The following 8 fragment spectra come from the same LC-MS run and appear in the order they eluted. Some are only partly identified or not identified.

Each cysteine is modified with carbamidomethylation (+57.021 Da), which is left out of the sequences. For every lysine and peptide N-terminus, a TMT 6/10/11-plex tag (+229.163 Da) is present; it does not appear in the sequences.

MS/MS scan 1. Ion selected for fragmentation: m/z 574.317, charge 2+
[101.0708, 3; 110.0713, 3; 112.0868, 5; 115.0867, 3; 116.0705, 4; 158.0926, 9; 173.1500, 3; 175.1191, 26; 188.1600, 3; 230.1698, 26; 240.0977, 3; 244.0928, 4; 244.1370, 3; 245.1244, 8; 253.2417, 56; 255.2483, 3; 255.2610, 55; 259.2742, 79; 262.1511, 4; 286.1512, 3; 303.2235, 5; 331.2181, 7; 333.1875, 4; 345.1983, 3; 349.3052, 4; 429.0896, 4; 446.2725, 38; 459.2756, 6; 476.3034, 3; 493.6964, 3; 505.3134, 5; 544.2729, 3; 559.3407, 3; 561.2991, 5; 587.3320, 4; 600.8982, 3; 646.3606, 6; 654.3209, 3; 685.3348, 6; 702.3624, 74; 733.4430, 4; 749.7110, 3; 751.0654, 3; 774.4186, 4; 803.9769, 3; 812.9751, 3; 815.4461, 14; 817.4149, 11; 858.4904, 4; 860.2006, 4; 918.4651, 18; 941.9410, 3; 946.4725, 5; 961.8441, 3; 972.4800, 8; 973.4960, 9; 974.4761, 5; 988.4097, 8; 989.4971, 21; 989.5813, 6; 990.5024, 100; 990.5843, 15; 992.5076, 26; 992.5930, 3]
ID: TQQDLASR (very high, 98%)
Bonds covered: 7 of 7
Protein match: Calponin-homology (CH) domain-containing protein (MGAL_10B049291, A0A8B6DES3)
Identified fragments: 175.1191: y1, 262.1511: y2, 333.1875: y3, 446.2725: y4, 561.2991: y5, 817.4149: y7, 331.2181: b1, 459.2756: b2, 587.3320: b3, 702.3624: b4, 815.4461: b5, 158.0926: y1-NH3, 244.1370: y2-H2O, 245.1244: y2-NH3, 544.2729: y5-NH3, 685.3348: b4-NH3, 303.2235: a1, 559.3407: a3, 101.0708: imm(Q), 112.0868: imm(R-NH3), 230.1698: intact tag

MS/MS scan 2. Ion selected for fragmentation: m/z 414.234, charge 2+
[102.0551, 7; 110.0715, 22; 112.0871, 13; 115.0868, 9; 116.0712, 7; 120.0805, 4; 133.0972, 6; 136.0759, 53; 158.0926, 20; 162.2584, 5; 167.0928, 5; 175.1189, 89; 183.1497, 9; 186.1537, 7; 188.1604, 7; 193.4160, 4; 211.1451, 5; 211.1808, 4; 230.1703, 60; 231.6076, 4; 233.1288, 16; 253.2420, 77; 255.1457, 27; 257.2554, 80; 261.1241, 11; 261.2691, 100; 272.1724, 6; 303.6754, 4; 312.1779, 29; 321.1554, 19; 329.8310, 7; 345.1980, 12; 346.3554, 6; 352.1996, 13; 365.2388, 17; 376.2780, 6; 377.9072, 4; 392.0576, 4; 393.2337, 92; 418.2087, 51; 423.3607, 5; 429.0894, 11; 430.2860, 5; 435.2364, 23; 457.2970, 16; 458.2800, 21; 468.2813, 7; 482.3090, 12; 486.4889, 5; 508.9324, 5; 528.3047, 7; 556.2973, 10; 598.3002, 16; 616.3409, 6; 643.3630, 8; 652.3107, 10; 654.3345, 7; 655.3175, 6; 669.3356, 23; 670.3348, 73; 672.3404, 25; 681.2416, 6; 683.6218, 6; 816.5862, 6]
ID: none found

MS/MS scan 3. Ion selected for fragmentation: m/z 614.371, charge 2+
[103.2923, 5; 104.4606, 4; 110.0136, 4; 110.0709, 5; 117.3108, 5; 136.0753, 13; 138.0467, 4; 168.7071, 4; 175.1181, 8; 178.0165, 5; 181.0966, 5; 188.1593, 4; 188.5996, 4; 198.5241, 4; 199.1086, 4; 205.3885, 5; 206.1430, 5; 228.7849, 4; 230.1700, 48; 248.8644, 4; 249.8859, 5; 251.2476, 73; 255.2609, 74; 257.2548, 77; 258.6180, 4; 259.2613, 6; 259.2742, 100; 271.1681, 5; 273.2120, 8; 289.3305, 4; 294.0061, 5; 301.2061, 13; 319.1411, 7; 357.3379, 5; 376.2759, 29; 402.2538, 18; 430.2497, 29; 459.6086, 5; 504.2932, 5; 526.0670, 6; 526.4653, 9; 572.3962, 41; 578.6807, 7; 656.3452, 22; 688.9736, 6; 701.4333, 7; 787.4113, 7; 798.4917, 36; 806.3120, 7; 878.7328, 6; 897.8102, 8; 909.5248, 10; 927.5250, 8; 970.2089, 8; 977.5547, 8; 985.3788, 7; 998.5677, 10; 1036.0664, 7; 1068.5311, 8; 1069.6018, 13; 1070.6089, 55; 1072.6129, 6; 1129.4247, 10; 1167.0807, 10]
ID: AEPEPVK (moderate, 70%)
Identified fragments: 376.2759: y1, 572.3962: y3, 701.4333: y4, 798.4917: y5, 301.2061: b1, 430.2497: b2, 656.3452: b4, 909.5248: y6-H2O, 273.2120: a1, 402.2538: a2, 230.1700: intact tag

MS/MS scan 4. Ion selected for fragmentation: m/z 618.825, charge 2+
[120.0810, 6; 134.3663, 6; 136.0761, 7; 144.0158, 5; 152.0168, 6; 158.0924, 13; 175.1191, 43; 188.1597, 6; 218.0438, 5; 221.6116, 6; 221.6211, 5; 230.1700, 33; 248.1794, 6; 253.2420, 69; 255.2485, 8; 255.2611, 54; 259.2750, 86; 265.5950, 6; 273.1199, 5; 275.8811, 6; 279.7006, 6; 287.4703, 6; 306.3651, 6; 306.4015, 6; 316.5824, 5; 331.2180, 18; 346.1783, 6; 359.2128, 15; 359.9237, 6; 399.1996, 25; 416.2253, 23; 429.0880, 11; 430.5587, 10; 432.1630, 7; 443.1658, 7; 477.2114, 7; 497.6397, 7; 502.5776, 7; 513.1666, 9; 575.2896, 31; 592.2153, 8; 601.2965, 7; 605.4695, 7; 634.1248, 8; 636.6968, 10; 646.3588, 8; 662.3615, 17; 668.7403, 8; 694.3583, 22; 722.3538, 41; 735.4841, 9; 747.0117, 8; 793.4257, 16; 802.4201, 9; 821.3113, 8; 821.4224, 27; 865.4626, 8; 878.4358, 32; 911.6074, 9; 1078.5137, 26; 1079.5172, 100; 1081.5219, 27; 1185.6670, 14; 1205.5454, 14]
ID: ESEFVPGSR (low, 60%)
Identified fragments: 175.1191: y1, 416.2253: y4, 662.3615: y6, 878.4358: y8, 359.2128: b1, 575.2896: b3, 722.3538: b4, 821.4224: b5, 158.0924: y1-NH3, 399.1996: y4-NH3, 331.2180: a1, 694.3583: a4, 793.4257: a5, 120.0810: imm(F), 230.1700: intact tag

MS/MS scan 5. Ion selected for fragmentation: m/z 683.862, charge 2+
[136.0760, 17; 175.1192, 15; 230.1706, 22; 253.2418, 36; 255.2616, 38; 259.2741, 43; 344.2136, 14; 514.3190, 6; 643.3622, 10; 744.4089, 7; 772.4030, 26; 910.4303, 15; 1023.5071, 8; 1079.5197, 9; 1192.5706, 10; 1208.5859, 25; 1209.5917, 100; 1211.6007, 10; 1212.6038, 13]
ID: NLGEEYSGIR (very high, 98%)
Bonds covered: 7 of 9
Protein match: Cilia- and flagella-associated protein 44 (MGAL_10B009366, A0A8B6HGZ8)
Identified fragments: 175.1192: y1, 910.4303: y8, 1023.5071: y9, 344.2136: b1, 514.3190: b3, 643.3622: b4, 772.4030: b5, 1079.5197: b8, 744.4089: a5, 136.0760: imm(Y), 230.1706: intact tag

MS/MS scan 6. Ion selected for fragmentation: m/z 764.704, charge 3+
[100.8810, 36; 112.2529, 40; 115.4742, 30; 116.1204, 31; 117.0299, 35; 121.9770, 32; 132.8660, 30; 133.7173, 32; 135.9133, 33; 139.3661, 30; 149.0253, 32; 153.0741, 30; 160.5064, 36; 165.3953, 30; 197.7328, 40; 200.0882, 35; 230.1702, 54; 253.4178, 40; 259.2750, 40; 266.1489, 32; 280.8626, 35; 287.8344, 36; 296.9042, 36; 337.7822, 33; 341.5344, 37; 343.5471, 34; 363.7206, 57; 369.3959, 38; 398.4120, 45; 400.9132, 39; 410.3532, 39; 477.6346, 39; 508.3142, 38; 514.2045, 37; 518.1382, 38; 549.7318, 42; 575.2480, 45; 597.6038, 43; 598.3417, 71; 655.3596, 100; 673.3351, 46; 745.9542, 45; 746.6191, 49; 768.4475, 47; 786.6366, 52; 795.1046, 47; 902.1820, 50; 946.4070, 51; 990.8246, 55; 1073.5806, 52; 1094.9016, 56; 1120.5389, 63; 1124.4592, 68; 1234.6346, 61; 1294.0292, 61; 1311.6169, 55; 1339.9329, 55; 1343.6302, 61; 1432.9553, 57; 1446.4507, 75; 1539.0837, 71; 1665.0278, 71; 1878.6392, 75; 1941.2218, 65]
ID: VPGDGIAESICGTSDLDSNR (low, 60%)
Identified fragments: 1124.4592: y10, 598.3417: b4, 655.3596: b5, 768.4475: b6, 946.4070: y9-H2O, 230.1702: intact tag

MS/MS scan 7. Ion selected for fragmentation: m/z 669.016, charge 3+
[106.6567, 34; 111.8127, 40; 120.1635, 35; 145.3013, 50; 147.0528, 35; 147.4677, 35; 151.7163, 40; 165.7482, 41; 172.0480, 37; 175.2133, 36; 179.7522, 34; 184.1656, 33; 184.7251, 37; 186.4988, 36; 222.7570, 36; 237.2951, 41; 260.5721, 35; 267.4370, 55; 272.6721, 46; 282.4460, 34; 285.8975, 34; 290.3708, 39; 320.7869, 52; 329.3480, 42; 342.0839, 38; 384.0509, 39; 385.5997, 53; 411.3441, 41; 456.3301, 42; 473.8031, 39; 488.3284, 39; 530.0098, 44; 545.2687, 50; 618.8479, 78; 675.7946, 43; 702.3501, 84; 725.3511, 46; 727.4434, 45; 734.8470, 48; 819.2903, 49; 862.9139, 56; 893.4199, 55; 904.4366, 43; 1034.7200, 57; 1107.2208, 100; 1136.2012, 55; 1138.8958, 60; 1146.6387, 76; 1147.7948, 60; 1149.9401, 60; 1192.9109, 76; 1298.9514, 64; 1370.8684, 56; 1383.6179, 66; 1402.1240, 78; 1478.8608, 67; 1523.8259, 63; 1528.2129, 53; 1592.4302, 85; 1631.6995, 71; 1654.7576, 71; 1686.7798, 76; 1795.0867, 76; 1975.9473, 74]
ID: unknown

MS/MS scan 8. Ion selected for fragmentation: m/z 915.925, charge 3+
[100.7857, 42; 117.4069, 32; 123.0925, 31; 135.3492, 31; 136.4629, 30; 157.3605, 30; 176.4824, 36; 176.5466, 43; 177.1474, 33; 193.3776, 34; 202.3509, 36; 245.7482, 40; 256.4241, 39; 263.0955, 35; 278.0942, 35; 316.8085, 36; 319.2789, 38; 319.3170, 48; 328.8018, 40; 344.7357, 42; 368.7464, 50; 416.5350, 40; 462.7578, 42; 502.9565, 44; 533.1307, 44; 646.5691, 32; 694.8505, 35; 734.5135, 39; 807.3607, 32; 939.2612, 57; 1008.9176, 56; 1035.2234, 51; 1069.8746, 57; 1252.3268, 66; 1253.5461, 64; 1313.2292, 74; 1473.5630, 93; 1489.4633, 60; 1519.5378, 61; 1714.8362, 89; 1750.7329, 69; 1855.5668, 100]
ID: unidentified

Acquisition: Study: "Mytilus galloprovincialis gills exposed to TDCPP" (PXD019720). The sample is from Mytilus galloprovincialis. Sample details: run type: fraction series; material: gills; mixed conditions: control, solvent control (acetone) and TDCPP 10 µg/L at 7 and 28 days; extract: high pH reversed-phase peptide fraction; fraction: fraction 2. The digesting enzyme was trypsin. The measurements were made on LTQ Orbitrap Elite.